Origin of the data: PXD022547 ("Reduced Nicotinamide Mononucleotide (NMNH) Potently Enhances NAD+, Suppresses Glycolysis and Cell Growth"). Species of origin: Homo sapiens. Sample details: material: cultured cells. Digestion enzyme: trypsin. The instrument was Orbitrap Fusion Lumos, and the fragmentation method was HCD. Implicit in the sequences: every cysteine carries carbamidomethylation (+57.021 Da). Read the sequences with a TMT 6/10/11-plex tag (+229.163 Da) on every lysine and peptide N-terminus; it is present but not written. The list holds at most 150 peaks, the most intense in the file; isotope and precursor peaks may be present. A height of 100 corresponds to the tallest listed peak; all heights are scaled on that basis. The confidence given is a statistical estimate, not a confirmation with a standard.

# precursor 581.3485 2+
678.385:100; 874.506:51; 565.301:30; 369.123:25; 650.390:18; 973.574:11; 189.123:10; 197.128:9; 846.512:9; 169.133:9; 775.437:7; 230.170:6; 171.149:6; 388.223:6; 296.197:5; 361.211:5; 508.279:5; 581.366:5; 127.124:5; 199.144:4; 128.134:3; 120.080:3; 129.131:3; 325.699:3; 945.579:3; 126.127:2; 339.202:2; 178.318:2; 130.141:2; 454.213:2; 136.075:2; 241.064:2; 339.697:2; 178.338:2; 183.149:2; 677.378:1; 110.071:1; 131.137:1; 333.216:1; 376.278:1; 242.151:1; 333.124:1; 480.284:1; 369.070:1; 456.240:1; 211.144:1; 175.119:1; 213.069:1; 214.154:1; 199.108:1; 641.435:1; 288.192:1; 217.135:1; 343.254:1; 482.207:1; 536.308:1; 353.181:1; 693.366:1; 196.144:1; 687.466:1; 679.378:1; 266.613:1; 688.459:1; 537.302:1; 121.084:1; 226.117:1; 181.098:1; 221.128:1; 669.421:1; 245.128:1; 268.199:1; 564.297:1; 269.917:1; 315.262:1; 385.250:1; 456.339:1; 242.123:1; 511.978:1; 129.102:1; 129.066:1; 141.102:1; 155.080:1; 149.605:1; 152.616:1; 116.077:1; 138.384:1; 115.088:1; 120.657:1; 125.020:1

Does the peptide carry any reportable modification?
No, there is none to report.

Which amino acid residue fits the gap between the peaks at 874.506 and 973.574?
The step is 99.068; valine (V) has residue mass 99.068 and matches it.

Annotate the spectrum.
- 189.123: y2
- 288.192: y3
- 361.211: b1
- 508.279: b2
- 565.301: b3
- 678.385: b4
- 775.437: b5
- 874.506: b6
- 973.574: b7
- 333.216: a1
- 480.284: a2
- 537.302: a3
- 650.390: a4
- 846.512: a6
- 945.579: a7
- 169.133: internal-PV-28
- 171.149: internal-VV-28
- 183.149: internal-IP-28
- 197.128: internal-PV
- 199.144: internal-VV
- 211.144: internal-IP
- 296.197: internal-PVV
- 120.080: Imm-F
- 230.170: intact tag
- 126.127: tag reporter
- 127.124: tag reporter
- 128.134: tag reporter
- 129.131: tag reporter
- 130.141: tag reporter
- 131.137: tag reporter
- 121.084: Imm-F M+1

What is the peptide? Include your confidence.
MFGIPVVVA
Confidence: 0.99

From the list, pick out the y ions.
y2 and y3.

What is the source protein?
C-1-tetrahydrofolate synthase, cytoplasmic (MTHFD1, P11586), residues 747 to 755.